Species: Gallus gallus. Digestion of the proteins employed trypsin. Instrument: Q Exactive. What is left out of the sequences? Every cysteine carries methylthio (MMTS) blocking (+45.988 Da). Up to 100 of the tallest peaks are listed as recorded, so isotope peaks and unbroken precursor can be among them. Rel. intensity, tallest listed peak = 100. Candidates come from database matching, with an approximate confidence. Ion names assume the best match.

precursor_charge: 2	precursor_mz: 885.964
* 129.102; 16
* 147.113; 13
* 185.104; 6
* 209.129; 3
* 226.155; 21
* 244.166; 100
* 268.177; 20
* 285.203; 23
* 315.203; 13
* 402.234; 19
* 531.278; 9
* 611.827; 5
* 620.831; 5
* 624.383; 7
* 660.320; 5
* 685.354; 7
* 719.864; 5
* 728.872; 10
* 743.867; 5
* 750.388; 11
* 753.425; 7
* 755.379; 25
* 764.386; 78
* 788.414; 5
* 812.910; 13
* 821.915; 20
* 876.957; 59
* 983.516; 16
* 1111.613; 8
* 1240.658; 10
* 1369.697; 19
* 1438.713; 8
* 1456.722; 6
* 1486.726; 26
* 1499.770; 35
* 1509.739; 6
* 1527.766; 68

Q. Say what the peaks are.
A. 147.113 y1 +K, 244.166 y2 +P, 315.203 y3 +A, 402.234 y4 +S, 531.278 y5 +E, 660.320 y6 +E, 788.414 y7 +K, 1486.726 y13, 743.867 y13^2, 821.915 y14^2 +R, 285.203 b2 +KR, 624.383 b5 +PLE, 753.425 b6 +E, 983.516 b8 +TE, 1111.613 b9 +K, 1240.658 b10 +E, 620.831 b10^2, 1369.697 b11 +E, 685.354 b11^2, 1456.722 b12 +S, 728.872 b12^2, 1527.766 b13 +A, 764.386 b13^2, 812.910 b14^2 +P, 129.102 y1-18, 226.155 y2-18, 268.177 b2-17, 611.827 b10-18^2, 1438.713 b12-18, 719.864 b12-18^2, 755.379 b13-18^2, 1499.770 a13, 876.957 precursor-18^2

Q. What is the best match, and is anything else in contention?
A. KRPLEETEKEESAPK (prob. 99%)